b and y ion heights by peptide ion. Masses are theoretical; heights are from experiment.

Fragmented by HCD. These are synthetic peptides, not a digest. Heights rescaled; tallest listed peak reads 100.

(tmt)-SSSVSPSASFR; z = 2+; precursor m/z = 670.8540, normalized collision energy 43
175.12	100	y1
317.20	37	b1
322.19	18	y2
404.23	27	b2
409.22	10	y3
480.26	8	y4
491.27	67	b3
567.29	4	y5
590.33	58	b4
664.34	21	y6
677.37	67	b5
751.37	15	y7
850.44	5	y8
861.45	13	b7
932.49	5	b8
937.47	6	y9
1019.52	4	b9
1024.51	8	y10
1166.59	11	b10

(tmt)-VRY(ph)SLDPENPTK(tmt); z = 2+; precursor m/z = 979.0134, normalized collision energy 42
329.24	12	b1
376.28	37	y1
477.32	7	y2
485.34	8	b2
522.26	8	b6²⁺
574.38	53	y3
635.31	2	b8²⁺
688.42	16	y4
692.33	2	b9²⁺
728.37	3	b3
815.40	2	b4
817.46	2	y5
914.51	40	y6
928.49	5	b5
1043.51	100	b6
1269.61	3	b8
1383.65	4	b9

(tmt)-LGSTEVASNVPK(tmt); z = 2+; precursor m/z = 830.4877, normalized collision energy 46
343.25	38	b1
376.28	31	y1
400.28	27	b2
473.33	100	y2
487.31	28	b3
572.40	4	y3
588.36	29	b4
686.44	1	y4
717.40	97	b5
773.47	2	y5
816.47	32	b6
844.51	2	y6
887.50	21	b7
974.54	9	b8
1088.58	11	b9

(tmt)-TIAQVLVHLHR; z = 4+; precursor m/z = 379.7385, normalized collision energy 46
175.12	54	y1
281.66	19	y4²⁺
312.18	21	y2
331.22	100	b1
425.26	32	y3
444.30	48	b2
515.34	15	b3
562.32	22	y4
643.40	2	b4
661.39	10	y5
774.47	4	y6

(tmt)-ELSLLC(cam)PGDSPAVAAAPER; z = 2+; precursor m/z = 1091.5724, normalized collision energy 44
175.12	33	y1
304.16	2	y2
359.21	96	b1
401.21	20	y3
472.30	50	b2
543.29	7	y5
559.33	100	b3
614.33	8	y6
672.41	41	b4
713.39	4	y7
784.43	2	y8
785.50	22	b5
881.48	12	y9
945.53	12	b6
968.52	41	y10
1083.54	2	y11
1140.56	2	y12
1214.63	2	b9
1237.62	9	y13
1301.66	1	b10
1397.65	3	y14
1510.73	1	y15

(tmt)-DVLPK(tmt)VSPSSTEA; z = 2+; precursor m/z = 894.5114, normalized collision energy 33
219.10	3	y2
320.15	2	y3
345.20	99	b1
407.18	1	y4
444.27	91	b2
555.87	44	b6²⁺
557.35	100	b3
591.26	16	y6
599.38	57	b7²⁺
647.91	2	b8²⁺
654.40	4	b4
678.29	7	y7
691.43	19	b9²⁺
734.94	18	b10²⁺
785.47	13	b11²⁺
849.99	22	b12²⁺
1011.66	9	b5
1110.73	6	b6
1134.62	4	y9
1197.76	6	b7
1231.67	27	y10
1344.76	5	y11
1443.83	2	y12

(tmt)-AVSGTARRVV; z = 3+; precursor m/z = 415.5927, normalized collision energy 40
118.09	8	y1
217.15	2	y2
300.70	3	y5²⁺
301.21	100	b1
373.26	12	y3
379.74	3	y7²⁺
400.28	79	b2
423.25	18	y8²⁺
436.76	10	b7²⁺
472.79	11	y9²⁺
487.31	34	b3
514.81	2	b8²⁺
544.33	51	b4
645.38	7	b5
716.41	4	b6
758.46	2	y7
845.50	6	y8
944.56	1	y9

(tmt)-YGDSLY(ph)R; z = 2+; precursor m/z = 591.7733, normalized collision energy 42
175.12	100	y1
393.23	14	b1
418.15	8	y2
450.26	9	b2
531.23	7	y3
565.28	79	b3
618.26	89	y4
652.31	62	b4
733.29	4	y5
765.40	25	b5
790.31	22	y6

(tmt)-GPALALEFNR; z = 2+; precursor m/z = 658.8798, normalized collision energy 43
175.12	70	y1
287.19	41	b1
289.16	11	y2
384.24	11	b2
436.23	33	y3
455.28	75	b3
565.27	7	y4
568.37	99	b4
639.40	100	b5
678.36	8	y5
749.39	11	y6
752.49	23	b6
862.48	7	y7
881.53	15	b7
933.52	4	y8
1028.60	1	b8
1030.57	8	y9

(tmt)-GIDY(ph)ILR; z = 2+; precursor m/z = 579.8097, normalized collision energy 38
175.12	100	y1
287.19	10	b1
288.20	10	y2
400.28	8	b2
401.29	6	y3
515.30	51	b3
644.32	16	y4
758.33	26	b4
759.34	50	y5
871.42	12	b5
872.43	33	y6
984.50	12	b6

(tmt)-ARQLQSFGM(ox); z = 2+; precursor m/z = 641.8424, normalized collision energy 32
166.05	47	y1
223.07	59	y2
301.21	8	b1
349.73	9	b4²⁺
370.14	15	y3
413.76	44	b5²⁺
457.18	5	y4
457.27	64	b6²⁺
530.81	83	b7²⁺
559.32	100	b8²⁺
585.37	11	b3
698.32	1	y6
698.45	17	b4
826.51	32	b5
913.54	28	b6
982.48	3	y8
1117.63	17	b8